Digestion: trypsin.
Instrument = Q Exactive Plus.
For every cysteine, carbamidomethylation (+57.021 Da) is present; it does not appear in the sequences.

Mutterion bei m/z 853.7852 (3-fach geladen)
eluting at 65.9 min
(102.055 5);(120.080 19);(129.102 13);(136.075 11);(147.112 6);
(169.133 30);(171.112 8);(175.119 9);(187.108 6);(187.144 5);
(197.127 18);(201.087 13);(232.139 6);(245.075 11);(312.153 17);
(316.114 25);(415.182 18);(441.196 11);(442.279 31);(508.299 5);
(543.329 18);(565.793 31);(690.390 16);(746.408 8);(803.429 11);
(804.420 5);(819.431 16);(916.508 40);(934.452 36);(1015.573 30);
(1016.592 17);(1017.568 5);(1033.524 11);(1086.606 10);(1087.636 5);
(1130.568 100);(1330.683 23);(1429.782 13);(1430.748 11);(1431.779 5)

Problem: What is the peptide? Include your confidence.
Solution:
1. KLFDELGIVAEDVPVDEFTPLGR, probability 0.99

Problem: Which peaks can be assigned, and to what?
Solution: 102.055 = imm. E; 120.080 = imm. F; 169.133 = internal VP-CO; 171.112 = internal LG; 175.119 = y(1); 197.127 = internal VP; 201.087 = internal AE; 232.139 = y(2); 245.075 = internal DE; 312.153 = internal DVP; 316.114 = internal AED; 415.182 = internal DELG; 441.196 = internal EDVP; 442.279 = y(4); 508.299 = b(9)++; 543.329 = y(5); 565.793 = y(10)++; 690.390 = y(6); 746.408 = b(6); 803.429 = b(7); 804.420 = b(15)-H2O++; 819.431 = y(7); 916.508 = b(8); 934.452 = y(8); 1015.573 = b(9); 1033.524 = y(9); 1086.606 = b(10); 1130.568 = y(10); 1330.683 = b(12); 1429.782 = b(13)

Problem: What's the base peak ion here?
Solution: Peak m/z 1130.568 -> y(10): the last 10 residues (PVDEFTPLGR), charge 1+.

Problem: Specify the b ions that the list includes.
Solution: b6, b7, b8, b9, b10, b12 and b13.

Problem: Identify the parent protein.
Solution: Isopentenyl-diphosphate Delta-isomerase I, chloroplastic (IPP1, Q38929), residues 171 to 193; it is shared, with other genes numbering 4.

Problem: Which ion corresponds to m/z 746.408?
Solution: m/z 746.408 corresponds to b(6), i.e. the first 6 residues (KLFDEL), charge 1+.